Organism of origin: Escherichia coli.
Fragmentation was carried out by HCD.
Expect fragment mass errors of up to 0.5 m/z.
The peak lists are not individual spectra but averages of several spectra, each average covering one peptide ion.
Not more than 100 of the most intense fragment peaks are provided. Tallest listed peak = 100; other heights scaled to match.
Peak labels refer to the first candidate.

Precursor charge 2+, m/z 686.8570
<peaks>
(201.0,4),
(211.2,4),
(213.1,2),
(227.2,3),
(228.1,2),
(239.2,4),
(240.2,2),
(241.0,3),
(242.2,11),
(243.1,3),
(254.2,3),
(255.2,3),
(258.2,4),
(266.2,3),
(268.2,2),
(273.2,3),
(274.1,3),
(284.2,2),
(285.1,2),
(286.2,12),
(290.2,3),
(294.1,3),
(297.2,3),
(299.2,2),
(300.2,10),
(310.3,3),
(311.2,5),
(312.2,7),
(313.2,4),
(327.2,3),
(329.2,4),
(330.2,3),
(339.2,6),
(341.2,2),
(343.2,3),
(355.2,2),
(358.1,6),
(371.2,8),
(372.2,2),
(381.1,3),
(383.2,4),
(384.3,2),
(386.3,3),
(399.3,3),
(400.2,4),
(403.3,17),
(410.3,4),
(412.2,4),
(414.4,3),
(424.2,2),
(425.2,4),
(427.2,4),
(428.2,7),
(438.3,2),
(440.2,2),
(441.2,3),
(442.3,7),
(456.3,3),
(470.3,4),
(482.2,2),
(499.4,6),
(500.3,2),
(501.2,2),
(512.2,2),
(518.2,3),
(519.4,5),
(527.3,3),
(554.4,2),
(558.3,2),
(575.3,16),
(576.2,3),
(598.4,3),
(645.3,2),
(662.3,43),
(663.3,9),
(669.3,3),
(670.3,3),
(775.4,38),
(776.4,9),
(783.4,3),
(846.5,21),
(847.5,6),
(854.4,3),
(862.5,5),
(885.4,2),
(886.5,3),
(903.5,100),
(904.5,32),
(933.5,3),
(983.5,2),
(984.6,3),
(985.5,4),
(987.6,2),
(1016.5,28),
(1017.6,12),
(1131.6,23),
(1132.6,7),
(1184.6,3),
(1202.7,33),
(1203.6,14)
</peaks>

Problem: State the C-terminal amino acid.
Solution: R = arginine.

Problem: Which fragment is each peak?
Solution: 290.2 y2 +DR, 403.3 y3 +L, 518.2 y4 +D, 575.3 y5 +G, 662.3 y6 +S, 775.4 y7 +L, 846.5 y8 +A, 903.5 y9 +G, 1016.5 y10 +L, 1131.6 y11 +D, 1202.7 y12 +A, 242.2 b3 +AVA, 470.3 b5 +DL, 527.3 b6 +G, 598.4 b7 +A, 501.2 y4-NH3, 645.3 y6-NH3, 339.2 b4-H2O, 329.2 a4, 442.3 a5, 499.4 a6, 576.2 y5+i, 663.3 y6+i, 776.4 y7+i, 847.5 y8+i, 904.5 y9+i, 1017.6 y10+i, 1132.6 y11+i, 1203.6 y12+i

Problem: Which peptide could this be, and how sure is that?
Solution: AVADLGALSGDLDR
Certainty: confident
Next best: none

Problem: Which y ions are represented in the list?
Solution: y2, y3, y4, y5, y6, y7, y8, y9, y10, y11 and y12.

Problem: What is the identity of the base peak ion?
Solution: Assignment for m/z 903.5: y9, i.e. the last 9 residues (GALSGDLDR), charge 1+.